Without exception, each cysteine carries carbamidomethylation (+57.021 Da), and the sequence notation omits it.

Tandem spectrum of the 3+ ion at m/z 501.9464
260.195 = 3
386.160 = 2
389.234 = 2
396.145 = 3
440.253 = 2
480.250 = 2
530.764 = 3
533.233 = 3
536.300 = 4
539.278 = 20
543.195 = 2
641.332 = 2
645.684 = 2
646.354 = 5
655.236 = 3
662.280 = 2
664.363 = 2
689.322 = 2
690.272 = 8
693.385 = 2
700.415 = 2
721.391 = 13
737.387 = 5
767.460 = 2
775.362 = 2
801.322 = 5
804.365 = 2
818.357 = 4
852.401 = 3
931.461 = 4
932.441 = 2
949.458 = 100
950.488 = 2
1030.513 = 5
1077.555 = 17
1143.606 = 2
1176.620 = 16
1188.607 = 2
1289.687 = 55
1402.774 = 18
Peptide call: TLIVKPDNSFELK
Estimated probability: 0.99
Formula: C69H114N16O21
Monoisotopic mass: 1502.8344 Da
Matched intensity: 80%
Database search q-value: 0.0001
Protein match: Calnexin (PDIGIT_LOCUS5204, A0A9W4U9Y6)
Peptide ends: one end was not made by the enzyme
Labelled peaks: 260.20 y2 | 389.23 y3 | 530.76 y9-NH3 2+ | 536.30 y4 | 539.28 y9 2+ | 690.27 int. PDNSFE | 693.39 y12-NH3 2+ | 737.39 y6 | 767.46 b7 | 852.40 y7 | 931.46 y8-H2O | 932.44 y8-NH3 | 949.46 y8 | 1077.56 y9 | 1176.62 y10 | 1289.69 y11 | 1402.77 y12

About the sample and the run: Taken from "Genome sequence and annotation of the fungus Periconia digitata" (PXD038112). The sample was taken from Periconia digitata. Sample conditions: strain: Y3 (CNCM I-4278); material: mycelium. Protein cleavage by trypsin. The spectra were recorded on timsTOF Pro.